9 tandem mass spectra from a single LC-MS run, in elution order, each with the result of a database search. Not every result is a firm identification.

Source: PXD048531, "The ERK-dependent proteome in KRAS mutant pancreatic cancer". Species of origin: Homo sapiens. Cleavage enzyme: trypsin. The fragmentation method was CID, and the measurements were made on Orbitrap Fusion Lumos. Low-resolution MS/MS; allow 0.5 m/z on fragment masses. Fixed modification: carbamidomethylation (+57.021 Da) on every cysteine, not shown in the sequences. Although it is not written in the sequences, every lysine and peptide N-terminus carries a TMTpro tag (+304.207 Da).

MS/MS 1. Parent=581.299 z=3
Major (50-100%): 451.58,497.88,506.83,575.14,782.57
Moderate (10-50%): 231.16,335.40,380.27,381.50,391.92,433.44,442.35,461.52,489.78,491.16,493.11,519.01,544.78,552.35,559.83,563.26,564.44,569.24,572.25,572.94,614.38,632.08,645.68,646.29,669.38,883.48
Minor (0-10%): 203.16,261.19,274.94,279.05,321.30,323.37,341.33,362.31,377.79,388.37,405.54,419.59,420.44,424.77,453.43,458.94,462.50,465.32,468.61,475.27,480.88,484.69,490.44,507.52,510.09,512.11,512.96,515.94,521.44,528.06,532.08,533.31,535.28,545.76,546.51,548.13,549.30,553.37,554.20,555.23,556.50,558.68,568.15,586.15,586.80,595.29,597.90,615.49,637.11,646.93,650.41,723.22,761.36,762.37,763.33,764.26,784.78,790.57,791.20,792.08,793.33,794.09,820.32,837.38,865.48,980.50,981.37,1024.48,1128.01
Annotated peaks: y3^2 381.50, y1-18 433.44, y1 451.58, y4^2 461.52, y5^2 489.78, b6^2 491.16, b2 535.28, y6^2 546.51, b7-18^2 555.23, b7^2 564.44, parent-18^3 575.14, y2 614.38, y2 M+1 615.49, b8^2 645.68, b3 650.41, y3 761.36, y3 M+1 762.37, b4 763.33, b4 M+1 764.26, b5 820.32, b6 980.50, b6 M+1 981.37
Plausible peptides:
1. TEDLGCM[Oxidation]YK isolated at M+1 (confidence 99%)
Backbone bonds with an ion: 7 of 8; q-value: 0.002; Species: Homo sapiens; Neutral mass: 1740.875 Da (M+1 peak)

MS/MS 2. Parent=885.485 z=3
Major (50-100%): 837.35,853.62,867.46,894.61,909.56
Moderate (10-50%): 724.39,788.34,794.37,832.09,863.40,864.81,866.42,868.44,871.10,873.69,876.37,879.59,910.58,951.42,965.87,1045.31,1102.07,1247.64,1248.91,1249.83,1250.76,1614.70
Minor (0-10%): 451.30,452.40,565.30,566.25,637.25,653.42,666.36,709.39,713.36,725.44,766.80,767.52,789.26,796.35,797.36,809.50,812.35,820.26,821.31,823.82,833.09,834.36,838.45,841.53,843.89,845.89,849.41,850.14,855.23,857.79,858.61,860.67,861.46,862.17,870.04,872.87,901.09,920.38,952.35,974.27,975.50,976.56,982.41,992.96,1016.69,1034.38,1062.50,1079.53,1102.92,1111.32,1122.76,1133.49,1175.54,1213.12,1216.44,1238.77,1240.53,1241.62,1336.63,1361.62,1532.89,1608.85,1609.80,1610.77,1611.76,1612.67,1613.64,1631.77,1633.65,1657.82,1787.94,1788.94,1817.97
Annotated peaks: y1 451.30, b1 452.40, y2 565.30, b2 566.25, b3 653.42, y4 709.39, b4 724.39, b4 M+1 725.44, b12^2 788.34, b5 or b13^2 837.35, y6-18 849.41, y6 867.46, y6 M+1 868.44, parent-18^3 879.59, b14^2 894.61, y15^2 909.56, y16^2 965.87, y7 982.41, y18^2 1045.31, y8-17 1062.50, y8 1079.53, y19^2 1102.07, b8 1122.76, y12 1532.89, b14 1787.94, b14 M+1 1788.94, y15 1817.97
Plausible peptides:
1. FNSAIPSTPSIRPN[Deamidated]GTSGNK (confidence 99%)
Backbone bonds with an ion: 12 of 19; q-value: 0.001; Species: Homo sapiens; Neutral mass: 2653.433 Da

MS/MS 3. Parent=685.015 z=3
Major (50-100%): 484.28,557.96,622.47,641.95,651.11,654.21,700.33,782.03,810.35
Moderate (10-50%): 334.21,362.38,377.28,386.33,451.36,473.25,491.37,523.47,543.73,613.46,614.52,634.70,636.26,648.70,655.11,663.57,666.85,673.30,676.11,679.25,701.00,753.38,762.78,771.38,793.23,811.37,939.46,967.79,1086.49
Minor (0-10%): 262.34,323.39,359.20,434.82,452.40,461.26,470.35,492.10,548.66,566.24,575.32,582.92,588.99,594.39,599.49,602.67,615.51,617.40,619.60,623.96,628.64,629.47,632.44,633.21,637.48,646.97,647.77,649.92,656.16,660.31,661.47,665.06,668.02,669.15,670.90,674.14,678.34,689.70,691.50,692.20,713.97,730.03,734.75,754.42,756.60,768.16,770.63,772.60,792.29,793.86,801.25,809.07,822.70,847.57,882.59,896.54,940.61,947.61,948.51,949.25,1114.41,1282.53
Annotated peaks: a1 334.21, b1 362.38, y6^2 377.28, b5^2 386.33, y8^2 470.35, y4-18 473.25, y4 491.37, y9^2 543.73, b8^2 557.96, b9-18^2 613.46, b9^2 622.47, y5-18 636.26, y11^2 641.95, b10^2 651.11, y5 654.21, y5 M+1 655.11, parent-18^3 679.25, b11^2 700.33, y6 753.38, y6 M+1 754.42, b5 771.38, b12^2 782.03, y7 810.35, y7 M+1 811.37, b14^2 896.54, y8 939.46, y8 M+1 940.61, b7 967.79, y9 1086.49
Plausible peptides:
1. GPPQSPVFEGVYN[Deamidated]NSR (confidence 50%)
2. GPPQSPVFEGVYNN[Deamidated]SR (confidence 45%)
The doubt is over which residue is modified.
Species: Homo sapiens; Neutral mass: 2052.023 Da

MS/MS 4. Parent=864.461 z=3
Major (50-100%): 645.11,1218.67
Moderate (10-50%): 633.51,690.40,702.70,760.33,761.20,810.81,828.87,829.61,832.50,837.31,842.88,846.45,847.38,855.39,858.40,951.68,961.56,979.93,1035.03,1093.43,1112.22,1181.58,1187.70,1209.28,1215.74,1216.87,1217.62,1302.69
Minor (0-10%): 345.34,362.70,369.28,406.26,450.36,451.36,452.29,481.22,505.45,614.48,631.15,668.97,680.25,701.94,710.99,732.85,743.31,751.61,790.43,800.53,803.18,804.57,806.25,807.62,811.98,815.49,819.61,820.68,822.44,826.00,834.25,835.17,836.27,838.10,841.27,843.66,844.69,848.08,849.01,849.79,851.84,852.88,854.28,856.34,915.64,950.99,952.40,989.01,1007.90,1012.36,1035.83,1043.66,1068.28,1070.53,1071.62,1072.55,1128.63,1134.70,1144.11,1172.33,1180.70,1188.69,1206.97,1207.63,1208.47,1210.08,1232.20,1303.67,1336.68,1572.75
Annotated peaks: b1 406.26, y1 451.36, y1 M+1 452.29, b2 505.45, y2 614.48, b3 633.51, y7^2 645.11, b4 690.40, y8^2 702.70, y9^2 760.33, b13^2 846.45, parent-18^3 858.40, y13^2 950.99, y14^2 or b15-18^2 979.93, b15^2 989.01, y15^2 1043.66, b16^2 1070.53, y16^2 1093.43, b9 1187.70, b9 M+1 1188.69, b10 1302.69, b10 M+1 1303.67
Plausible peptides:
1. TVQGPPTSDDIFEREYK isolated at M+1 (confidence 99%)
Backbone bonds with an ion: 10 of 16; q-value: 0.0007; Species: Homo sapiens; Neutral mass: 2590.361 Da (M+1 peak)

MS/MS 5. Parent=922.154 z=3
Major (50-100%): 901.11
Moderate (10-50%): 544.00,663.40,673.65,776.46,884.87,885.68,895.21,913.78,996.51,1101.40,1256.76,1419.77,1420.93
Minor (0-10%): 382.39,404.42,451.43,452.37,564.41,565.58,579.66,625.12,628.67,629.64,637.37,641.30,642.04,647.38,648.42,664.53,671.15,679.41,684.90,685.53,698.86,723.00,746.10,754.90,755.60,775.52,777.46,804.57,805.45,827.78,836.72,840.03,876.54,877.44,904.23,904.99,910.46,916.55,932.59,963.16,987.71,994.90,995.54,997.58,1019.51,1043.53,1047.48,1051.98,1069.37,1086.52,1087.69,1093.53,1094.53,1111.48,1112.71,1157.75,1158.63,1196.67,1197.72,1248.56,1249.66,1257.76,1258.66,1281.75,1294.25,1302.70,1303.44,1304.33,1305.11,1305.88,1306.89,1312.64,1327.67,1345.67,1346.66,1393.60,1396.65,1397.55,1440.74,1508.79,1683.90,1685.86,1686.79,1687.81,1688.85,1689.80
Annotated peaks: y1 451.43, y1 M+1 452.37, b7^2 544.00, y2 564.41, y2 M+1 565.58, b8^2 579.66, y8^2 625.12, b3 663.40, b3 M+1 664.53, y9^2 673.65, y3 679.41, y10^2 754.90, b4 776.46, b4 M+1 777.46, y11^2 804.57, b12^2 827.78, y12^2 840.03, b13^2 884.87, b14^2 913.78, y6 996.51, y6 M+1 997.58, y16^2 1051.98, b7 1086.52, b7 M+1 1087.69, b17^2 1101.40, y7 1111.48, y8 1248.56, y8 M+1 1249.66, b9 1256.76, b9 M+1 1257.76, y9 1345.67, y9 M+1 1346.66, b10 1419.77, b10 M+1 1420.93, y10 1508.79
Plausible peptides:
1. NEDIPNVAVYPHN[Deamidated]GM[Oxidation]IDLK (confidence 98%)
Backbone bonds with an ion: 13 of 18; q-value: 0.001; Species: Homo sapiens; Neutral mass: 2763.440 Da

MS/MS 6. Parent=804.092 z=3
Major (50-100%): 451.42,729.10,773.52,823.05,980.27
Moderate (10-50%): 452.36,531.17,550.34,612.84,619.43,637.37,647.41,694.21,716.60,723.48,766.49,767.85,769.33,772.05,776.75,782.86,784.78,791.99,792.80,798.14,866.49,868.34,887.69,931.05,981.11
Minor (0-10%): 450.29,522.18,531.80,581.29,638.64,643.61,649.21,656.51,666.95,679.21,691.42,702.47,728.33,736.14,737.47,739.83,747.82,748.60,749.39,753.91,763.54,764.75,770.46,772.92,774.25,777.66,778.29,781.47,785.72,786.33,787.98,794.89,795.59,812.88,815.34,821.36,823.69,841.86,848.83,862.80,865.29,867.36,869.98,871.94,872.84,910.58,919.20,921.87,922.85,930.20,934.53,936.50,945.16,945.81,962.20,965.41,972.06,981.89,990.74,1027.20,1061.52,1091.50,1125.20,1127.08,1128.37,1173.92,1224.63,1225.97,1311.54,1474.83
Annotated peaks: y1 451.42, y1 M+1 452.36, y7^2 550.34, b8^2 612.84, y3-18 619.43, y3 637.37, b9-18^2 647.41, b10-18^2 729.10, y4-17 749.39, y4 766.49, b11^2 773.52, parent-18^3 798.14, b12^2 823.05, y5 865.29, b13^2 887.69, y6 936.50, b14^2 945.16, b15^2 980.27, b6 990.74, b7 1061.52, b8 1224.63, b10 1474.83
Plausible peptides:
1. DLTLDQAYSYAVEN[Deamidated]AK (confidence 99%)
Backbone bonds with an ion: 10 of 15; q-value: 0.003; Species: Homo sapiens; Neutral mass: 2409.254 Da

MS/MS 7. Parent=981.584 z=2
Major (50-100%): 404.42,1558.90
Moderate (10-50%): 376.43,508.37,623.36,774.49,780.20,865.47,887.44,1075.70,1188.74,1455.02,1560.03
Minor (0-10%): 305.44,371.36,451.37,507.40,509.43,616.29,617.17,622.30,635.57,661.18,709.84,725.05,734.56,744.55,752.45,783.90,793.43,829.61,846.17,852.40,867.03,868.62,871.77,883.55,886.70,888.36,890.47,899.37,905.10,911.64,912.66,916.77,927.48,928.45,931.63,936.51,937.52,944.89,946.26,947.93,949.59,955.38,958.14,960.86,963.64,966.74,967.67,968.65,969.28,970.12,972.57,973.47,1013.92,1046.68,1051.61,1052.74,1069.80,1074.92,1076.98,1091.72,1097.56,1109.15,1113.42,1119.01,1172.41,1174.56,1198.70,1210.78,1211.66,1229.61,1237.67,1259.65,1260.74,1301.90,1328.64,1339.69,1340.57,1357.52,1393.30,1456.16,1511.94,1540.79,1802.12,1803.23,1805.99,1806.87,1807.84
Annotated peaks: a1 376.43, b1 404.42, y1 451.37, y2 508.37, y2 M+1 509.43, y3 623.36, y4 752.45, b4 774.49, y11^2 780.20, y5 865.47, b5 887.44, b5 M+1 888.36, parent-18^2 972.57, y7 1075.70, y8 1188.74, b8 1210.78, b8 M+1 1211.66, y9 1301.90, b9 1339.69, b9 M+1 1340.57, b10 1455.02, b10 M+1 1456.16, b11 1511.94, y11 1558.90, y11 M+1 1560.03
Plausible peptides:
1. VPCILPIIEN[Deamidated]GK (confidence 99%)
Backbone bonds with an ion: 9 of 11; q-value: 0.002; Species: Homo sapiens; Neutral mass: 1961.153 Da

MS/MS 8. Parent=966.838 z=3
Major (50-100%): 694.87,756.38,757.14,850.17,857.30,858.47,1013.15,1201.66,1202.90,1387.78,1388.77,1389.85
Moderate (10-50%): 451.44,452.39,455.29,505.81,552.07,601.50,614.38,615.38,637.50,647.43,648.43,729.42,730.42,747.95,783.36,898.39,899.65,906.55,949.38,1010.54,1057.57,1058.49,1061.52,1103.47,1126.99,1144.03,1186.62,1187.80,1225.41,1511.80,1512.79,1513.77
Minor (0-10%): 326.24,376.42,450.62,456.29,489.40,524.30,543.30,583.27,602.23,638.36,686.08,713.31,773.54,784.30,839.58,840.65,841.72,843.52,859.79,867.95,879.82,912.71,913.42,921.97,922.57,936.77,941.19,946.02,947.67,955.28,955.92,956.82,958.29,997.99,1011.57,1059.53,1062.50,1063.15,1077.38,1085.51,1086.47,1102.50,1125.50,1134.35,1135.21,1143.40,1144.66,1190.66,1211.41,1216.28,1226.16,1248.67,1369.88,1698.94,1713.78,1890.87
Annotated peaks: y1 451.44, y1 M+1 452.39, b2 489.40, b9^2 601.50, y2 614.38, y2 M+1 615.38, b4 647.43, b4 M+1 648.43, y3 729.42, y3 M+1 730.42, y10^2 756.38, b13^2 or y4 857.30, b14-18^2 912.71, b15-18^2 955.92, y6 1057.57, y6 M+1 1058.49, b8-17 or b17^2 1085.51, b8 1102.50, y16^2 1126.99, y7 1186.62, b9 1201.66, b10 1387.78, y10 1511.80, y10 M+1 1512.79
Plausible peptides:
1. ALGTPNN[Deamidated]EVWPEVESLQDYK (confidence 60%)
2. ALGTPN[Deamidated]NEVWPEVESLQDYK (confidence 35%)
The doubt is over which residue is modified.
Species: Homo sapiens; Neutral mass: 2897.492 Da

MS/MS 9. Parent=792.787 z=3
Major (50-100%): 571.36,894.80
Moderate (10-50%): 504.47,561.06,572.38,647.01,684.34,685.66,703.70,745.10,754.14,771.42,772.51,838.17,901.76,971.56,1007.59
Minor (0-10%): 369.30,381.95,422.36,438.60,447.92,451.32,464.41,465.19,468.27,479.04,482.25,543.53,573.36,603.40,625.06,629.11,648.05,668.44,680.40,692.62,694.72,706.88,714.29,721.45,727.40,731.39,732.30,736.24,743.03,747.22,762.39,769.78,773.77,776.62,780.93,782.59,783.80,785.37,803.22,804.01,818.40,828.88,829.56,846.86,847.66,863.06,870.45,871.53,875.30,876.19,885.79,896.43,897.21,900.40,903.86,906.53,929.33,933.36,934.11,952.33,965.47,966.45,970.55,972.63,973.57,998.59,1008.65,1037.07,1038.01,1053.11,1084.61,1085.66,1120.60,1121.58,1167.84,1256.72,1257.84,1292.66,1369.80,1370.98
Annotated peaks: b7^2 504.47, b8^2 561.06, y5 571.36, y5 M+1 572.38, b10^2 647.01, y6 684.34, y13^2 685.66, b11^2 703.70, b5 731.39, b5 M+1 732.30, b12-18^2 745.10, b12^2 754.14, y7 771.42, y7 M+1 772.51, b14-18^2 838.17, y8 870.45, y8 M+1 871.53, b15-18^2 894.80, y9 971.56, y9 M+1 972.63, b7 1007.59, b7 M+1 1008.65, y10 1084.61, b8 1120.60, y12 1256.72, y12 M+1 1257.84
Plausible peptides:
1. ALNAGYILN[Deamidated]GLTVSIPGLER (confidence 95%)
Backbone bonds with an ion: 9 of 19; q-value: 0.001; Species: Homo sapiens; Neutral mass: 2375.339 Da